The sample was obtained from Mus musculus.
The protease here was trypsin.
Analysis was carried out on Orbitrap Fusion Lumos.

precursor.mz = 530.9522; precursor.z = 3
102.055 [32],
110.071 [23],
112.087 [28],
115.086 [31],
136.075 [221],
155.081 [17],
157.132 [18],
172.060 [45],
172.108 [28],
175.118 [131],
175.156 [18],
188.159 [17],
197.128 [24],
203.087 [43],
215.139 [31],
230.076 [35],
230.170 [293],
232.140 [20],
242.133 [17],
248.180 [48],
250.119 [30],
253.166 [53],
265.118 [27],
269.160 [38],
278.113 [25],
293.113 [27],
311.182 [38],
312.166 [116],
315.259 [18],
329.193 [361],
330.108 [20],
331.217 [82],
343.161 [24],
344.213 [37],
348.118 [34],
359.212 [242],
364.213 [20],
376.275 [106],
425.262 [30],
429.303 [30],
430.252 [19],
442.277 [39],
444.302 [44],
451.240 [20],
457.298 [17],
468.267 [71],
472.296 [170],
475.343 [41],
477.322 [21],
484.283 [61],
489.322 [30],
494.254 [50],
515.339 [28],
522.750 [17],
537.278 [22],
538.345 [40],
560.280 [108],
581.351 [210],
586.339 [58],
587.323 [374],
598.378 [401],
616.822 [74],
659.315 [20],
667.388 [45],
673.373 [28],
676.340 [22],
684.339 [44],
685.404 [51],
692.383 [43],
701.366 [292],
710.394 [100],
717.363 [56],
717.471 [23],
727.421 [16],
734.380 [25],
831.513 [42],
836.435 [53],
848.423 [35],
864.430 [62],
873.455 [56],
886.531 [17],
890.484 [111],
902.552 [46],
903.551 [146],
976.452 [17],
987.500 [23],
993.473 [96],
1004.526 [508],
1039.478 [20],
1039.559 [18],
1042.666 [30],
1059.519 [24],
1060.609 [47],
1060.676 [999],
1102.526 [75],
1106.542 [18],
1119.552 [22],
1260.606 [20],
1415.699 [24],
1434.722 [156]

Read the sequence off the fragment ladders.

Neutral mass 1589.835 Da (precursor m/z 530.9522, 3+).

y series read C-terminus first; origin at water plus a proton (19.018):
y1 175.118: +156.100 = R
y2 232.140: +57.022 = G
y3 329.193: +97.053 = P
y5 598.378: +269.185 = a gap consistent with L/I + R
y6 727.421: +129.043 = E
y7 890.484: +163.063 = Y
y8 1004.526: +114.042 = N
y9 1119.552: +115.026 = possibly D
What is left from the last y ion to MH+: 471.29 = a gap consistent with E + L/I, after taking off the terminal +229.16

The b-ion series, read from the N-terminus, with a start of 1.007 (one proton):
b1 359.212: +358.205 = E with the terminal +229.16
b2 472.296: +113.084 = L/I
b3 587.323: +115.027 = possibly D
b4 701.366: +114.043 = N
b5 864.430: +163.064 = Y
b6 993.473: +129.043 = E

The steps fix [TMT6plex]-EL[gap 115.027]NYE[gap 269.185]PGR, where a mass stands for residues that they leave open. Each L may be isoleucine.

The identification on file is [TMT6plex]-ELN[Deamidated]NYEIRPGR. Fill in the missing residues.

The gap of 115.027 is N[Deamidated], calculated 115.027.
The gap of 269.185 is IR, calculated 269.185.
Calculated mass 1589.836 Da; observed 1589.835 Da.

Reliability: confident
Fragment ions:
102.055	Imm-E
112.087	Imm-R-NH3
136.075	Imm-Y
155.081	internal PG
175.118	y1
230.076	internal N[Deamidated]N
230.170	tag ion
232.140	y2
250.119	internal NY-CO
265.118	internal YE-CO
278.113	internal NY
293.113	internal YE
311.182	y3-H2O
312.166	y3-NH3
329.193	y3
331.217	a1
343.161	internal LN[Deamidated]N
359.212	b1
364.213	y6 2+
444.302	a2
468.267	y4-NH3
472.296	b2
494.254	y8-NH3 2+
560.280	y9 2+
581.351	y5-NH3
587.323	b3
598.378	y5
616.822	y10 2+
673.373	a4
684.339	b4-NH3
701.366	b4
710.394	y6-NH3
727.421	y6
836.435	a5
864.430	b5
873.455	y7-NH3
890.484	y7
976.452	b6-NH3
987.500	y8-NH3
993.473	b6
1004.526	y8
1102.526	y9-NH3
1119.552	y9